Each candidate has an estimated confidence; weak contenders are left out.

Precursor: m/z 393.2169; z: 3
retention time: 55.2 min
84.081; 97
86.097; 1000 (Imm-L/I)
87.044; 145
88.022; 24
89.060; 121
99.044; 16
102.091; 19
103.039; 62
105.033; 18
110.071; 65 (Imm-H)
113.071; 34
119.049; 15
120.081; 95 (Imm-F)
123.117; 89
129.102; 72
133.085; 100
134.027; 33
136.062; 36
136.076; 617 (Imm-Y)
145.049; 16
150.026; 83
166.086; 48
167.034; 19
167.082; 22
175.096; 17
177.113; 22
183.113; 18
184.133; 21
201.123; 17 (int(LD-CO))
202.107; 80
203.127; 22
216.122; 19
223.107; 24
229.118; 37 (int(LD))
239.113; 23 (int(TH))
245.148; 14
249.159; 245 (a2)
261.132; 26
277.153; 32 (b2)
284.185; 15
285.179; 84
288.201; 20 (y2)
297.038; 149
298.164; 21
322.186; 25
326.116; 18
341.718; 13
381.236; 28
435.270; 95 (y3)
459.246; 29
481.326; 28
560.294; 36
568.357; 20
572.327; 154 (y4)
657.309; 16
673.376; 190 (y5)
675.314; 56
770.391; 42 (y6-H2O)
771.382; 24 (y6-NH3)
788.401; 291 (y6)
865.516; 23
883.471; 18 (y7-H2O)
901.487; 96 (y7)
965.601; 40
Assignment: IYLDTHFRL (99%)
Monoisotopic mass: 1176.6291 Da | Matched intensity: 61% | Bond coverage: 6 of 8 | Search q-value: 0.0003 | Source protein: NFX1-type zinc finger-containing protein 1 (ZNFX1, Q9P2E3) | Neutral mass: 1176.629 Da | Order not fixed by the main ion series: I1-Y2, R8-L9

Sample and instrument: The sample was prepared from Homo sapiens. Data were acquired on peptides that had not been treated with a protease. Acquisition was done on Q Exactive.